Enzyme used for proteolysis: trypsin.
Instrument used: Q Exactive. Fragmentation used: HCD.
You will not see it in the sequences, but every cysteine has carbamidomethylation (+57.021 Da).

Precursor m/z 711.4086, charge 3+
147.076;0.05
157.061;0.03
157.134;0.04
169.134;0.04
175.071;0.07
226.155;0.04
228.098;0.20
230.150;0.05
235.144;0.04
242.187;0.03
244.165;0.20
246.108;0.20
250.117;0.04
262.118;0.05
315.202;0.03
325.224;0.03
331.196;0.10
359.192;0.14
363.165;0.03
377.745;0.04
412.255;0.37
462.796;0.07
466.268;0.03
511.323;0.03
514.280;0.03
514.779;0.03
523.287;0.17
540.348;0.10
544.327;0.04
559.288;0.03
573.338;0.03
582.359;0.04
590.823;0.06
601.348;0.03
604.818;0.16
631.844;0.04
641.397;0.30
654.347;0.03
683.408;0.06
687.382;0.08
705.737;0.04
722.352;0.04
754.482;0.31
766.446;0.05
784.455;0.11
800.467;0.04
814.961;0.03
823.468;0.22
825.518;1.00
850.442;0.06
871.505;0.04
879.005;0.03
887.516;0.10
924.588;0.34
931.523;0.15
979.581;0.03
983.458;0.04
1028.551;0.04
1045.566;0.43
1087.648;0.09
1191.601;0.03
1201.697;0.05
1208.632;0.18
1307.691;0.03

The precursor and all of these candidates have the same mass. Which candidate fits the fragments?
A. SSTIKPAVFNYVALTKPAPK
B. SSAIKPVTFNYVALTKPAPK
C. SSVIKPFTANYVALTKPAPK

Choice B, SSAIKPVTFNYVALTKPAPK. b and y ions matched to peaks: 25 for A, 30 for B and 25 for C.

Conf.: very high, 99%
Ions assigned:
825.518  y8
1045.566  b10
412.255  y4
924.588  y9
754.482  y7
641.397  y6
823.468  y15^2+
246.108  b3
228.098  b3-H2O
244.165  y2
1208.632  b11
523.287  b10^2+
604.818  b11^2+
931.523  b9
359.192  b4
784.455  b8
331.196  a4
540.348  y5
887.516  y16^2+
1087.648  y10
462.796  y9^2+
175.071  b2
683.408  b7
230.150  internal TK
766.446  b8-H2O
1201.697  y11
262.118  internal FN
147.076  a2
705.737  p-NH3^3+
722.352  internal PVTFNY
544.327  y10^2+
226.155  y2-H2O
377.745  y7^2+
235.144  b5-H2O^2+
1191.601  b11-NH3
814.961  y15-NH3^2+
157.061  b2-H2O
654.347  b12^2+
559.288  internal PVTFN
514.779  b10-H2O^2+ iso1
363.165  internal TFN
514.280  b10-H2O^2+
879.005  y16-NH3^2+
315.202  y3
601.348  y11^2+
1307.691  b12
325.224  internal KPV
466.268  b9^2+
979.581  y18^2+
242.187  internal IK